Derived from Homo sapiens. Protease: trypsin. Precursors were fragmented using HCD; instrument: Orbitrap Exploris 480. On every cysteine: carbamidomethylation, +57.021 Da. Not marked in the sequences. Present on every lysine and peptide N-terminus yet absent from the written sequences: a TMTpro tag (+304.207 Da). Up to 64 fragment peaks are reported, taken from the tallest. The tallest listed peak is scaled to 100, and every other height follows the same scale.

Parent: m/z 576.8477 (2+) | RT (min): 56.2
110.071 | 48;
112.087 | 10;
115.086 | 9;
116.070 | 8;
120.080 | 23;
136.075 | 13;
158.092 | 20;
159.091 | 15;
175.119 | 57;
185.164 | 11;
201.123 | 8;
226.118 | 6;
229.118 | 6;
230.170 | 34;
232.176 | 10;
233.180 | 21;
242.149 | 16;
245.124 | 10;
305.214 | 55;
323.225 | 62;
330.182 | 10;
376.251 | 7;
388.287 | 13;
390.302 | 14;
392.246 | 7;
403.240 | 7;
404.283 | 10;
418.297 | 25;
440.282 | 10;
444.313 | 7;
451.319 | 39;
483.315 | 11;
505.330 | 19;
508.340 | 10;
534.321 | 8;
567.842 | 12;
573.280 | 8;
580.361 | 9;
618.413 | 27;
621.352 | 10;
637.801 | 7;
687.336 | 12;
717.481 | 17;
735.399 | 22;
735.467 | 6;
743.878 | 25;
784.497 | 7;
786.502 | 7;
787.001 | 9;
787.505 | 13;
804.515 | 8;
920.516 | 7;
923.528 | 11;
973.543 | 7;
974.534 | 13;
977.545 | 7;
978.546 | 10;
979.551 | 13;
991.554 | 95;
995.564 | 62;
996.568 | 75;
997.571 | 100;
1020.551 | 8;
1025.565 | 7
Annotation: y1 +R at 175.12, y7 at 735.40, b1 +L at 418.30, b2 +S at 505.33, b3 +I at 618.41, b4 +V at 717.48, b5 +S at 804.52, y1-NH3 at 158.09, y2-NH3 at 245.12, b5-H2O at 786.50, a1 at 390.30, p-H2O++ at 567.84, imm R-NH3 at 112.09, whole tag at 305.21
Top hit: LSIVSSSR - very high
Calculated mass: 1151.6835 Da
Error: -2.3 ppm
Share of listed intensity explained: 24%
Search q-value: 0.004
From protein: Complement C1q subcomponent subunit A (C1QA, P02745)
Position in protein: 173-180
Organism: Homo sapiens
Termini: one end was not made by the enzyme